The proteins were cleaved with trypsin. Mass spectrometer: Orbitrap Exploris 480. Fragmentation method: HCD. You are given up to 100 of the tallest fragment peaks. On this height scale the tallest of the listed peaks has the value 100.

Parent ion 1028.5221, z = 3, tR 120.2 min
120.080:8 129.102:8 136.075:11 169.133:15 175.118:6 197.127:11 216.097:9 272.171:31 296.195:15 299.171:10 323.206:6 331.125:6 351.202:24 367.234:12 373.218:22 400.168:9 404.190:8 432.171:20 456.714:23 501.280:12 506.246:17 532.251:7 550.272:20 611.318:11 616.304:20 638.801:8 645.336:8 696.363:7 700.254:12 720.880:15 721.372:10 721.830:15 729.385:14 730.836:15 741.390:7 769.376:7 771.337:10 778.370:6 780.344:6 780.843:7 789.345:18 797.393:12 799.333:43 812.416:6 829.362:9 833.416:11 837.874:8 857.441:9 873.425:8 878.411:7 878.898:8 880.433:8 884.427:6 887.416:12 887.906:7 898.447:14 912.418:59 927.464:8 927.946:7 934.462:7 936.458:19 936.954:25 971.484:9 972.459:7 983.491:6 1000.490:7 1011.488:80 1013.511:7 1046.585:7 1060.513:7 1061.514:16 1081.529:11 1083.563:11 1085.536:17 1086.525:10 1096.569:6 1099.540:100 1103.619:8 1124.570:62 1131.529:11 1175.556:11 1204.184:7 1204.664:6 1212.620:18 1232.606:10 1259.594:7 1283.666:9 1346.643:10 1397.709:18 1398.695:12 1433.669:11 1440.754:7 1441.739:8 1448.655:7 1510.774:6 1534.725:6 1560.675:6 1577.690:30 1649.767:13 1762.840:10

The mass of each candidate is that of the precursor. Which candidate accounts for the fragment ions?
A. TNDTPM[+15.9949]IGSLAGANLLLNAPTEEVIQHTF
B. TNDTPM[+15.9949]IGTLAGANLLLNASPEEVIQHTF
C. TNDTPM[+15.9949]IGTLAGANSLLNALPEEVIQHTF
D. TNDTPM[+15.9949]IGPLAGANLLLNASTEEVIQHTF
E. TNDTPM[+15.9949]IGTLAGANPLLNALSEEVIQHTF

Answer C: TNDTPM[+15.9949]IGTLAGANSLLNALPEEVIQHTF.

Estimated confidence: 0.90
Other contenders: TNDTP[+15.9949]MIGTLAGANSLLNALPEEVIQHTF (0.05)
Fragment matches (first sequence): 120.08: F immonium, 216.10: b2, 299.17: LNA internal, 331.13: b3, 404.19: y3, 432.17: b4, 532.25: y4, 550.27: y9 2+, 645.34: y5, 771.34: b7-H2O, 789.35: b7, 1060.51: b10, 1081.53: y9-H2O, 1099.54: y9, 1131.53: b11, 1204.66: y23 2+, 1212.62: y10, 1259.59: b13, 1283.67: y11, 1397.71: y12, 1510.77: y13